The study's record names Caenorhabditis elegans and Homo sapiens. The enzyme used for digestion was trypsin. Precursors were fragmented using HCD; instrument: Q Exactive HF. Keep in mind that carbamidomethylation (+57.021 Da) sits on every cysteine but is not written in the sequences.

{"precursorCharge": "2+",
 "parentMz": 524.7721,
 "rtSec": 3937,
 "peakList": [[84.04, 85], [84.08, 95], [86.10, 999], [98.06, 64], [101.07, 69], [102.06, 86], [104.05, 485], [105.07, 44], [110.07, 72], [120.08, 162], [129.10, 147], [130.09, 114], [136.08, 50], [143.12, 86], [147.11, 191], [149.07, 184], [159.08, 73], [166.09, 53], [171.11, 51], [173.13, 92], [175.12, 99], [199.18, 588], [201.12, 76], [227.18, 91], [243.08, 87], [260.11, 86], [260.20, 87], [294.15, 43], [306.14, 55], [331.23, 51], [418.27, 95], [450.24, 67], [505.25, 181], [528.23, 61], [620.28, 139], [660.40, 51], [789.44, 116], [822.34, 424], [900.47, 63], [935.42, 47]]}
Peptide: MQEELSALK
Est. probability: 99%
Competing matches: nothing close
Elemental formula: C44H77N11O16S; Theoretical neutral mass: 1047.5270 Da; Mass error: +2.5 ppm; Share of listed intensity explained: 55%; Cleavages seen: 6 of 8; Protein: Si:ch211-1a19.3 (CELE_T20F10.2, O18092); Protein positions: 130-138; Taxon: Caenorhabditis elegans; Neutral mass: 1047.530 Da
Ions assigned:
* 84.04 = immonium E-18
* 84.08 = immonium K-17
* 86.10 = immonium L/I
* 101.07 = immonium Q
* 102.06 = immonium E
* 104.05 = immonium M
* 129.10 = y1-18
* 130.09 = y1-17
* 147.11 = y1
* 159.08 = int(SA)
* 201.12 = y4-17^2
* 243.08 = b2-17
* 260.11 = b2
* 260.20 = y2
* 331.23 = y3
* 418.27 = y4
* 450.24 = y8-18^2
* 660.40 = y6
* 789.44 = y7
* 900.47 = y8-17